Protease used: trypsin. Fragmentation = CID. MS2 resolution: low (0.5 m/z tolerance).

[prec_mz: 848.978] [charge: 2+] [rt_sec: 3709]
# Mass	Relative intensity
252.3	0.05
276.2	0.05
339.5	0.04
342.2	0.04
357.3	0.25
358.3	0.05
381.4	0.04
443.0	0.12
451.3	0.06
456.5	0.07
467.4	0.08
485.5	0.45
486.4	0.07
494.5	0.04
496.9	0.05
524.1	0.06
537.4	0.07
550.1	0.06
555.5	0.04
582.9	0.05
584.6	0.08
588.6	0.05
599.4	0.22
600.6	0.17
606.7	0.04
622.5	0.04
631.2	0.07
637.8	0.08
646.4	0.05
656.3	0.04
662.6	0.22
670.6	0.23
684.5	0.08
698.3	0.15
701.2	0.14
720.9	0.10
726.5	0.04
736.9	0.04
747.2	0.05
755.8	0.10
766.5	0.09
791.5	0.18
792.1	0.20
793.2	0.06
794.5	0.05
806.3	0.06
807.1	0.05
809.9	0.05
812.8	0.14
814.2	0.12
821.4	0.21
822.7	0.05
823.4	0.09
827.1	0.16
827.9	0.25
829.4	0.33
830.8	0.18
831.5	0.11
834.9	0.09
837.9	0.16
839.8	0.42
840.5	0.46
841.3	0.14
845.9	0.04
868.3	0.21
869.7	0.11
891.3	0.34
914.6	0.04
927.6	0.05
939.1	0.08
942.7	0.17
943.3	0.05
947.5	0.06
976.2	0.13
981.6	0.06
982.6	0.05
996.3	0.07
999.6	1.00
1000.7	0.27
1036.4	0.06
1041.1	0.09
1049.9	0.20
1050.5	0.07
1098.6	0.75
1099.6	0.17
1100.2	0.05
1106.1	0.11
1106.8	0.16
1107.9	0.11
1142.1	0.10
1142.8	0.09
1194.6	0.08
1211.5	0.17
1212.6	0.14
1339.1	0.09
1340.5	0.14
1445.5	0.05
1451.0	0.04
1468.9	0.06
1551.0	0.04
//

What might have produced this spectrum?
1. DLEQIVGLQTDKPLK (secure, 99%)

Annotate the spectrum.
357.3 y3 | 467.4 y4-H2O | 485.5 y4 | 550.1 y10++ | 599.4 b5 | 684.5 y6-NH3 | 698.3 b6 | 701.2 y6 | 791.5 y14++ | 829.4 y7 | 839.8 precursor-H2O++ | 868.3 b8 | 942.7 y8 | 981.6 y9-H2O | 999.6 y9 | 1000.7 y9 iso1 | 1098.6 y10 | 1099.6 y10 iso1 | 1451.0 y13-H2O | 1468.9 y13 | 1551.0 b14

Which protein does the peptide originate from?
Formate acetyltransferase (SAMN02745229_02783, A0A1M5ZWD1, Butyrivibrio fibrisolvens), residues 99 to 113 (shared; other genes: 1).

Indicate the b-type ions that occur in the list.
b5, b6, b8 and b14.

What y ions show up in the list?
y3, y4, y6, y7, y8, y9, y10, y13 and y14.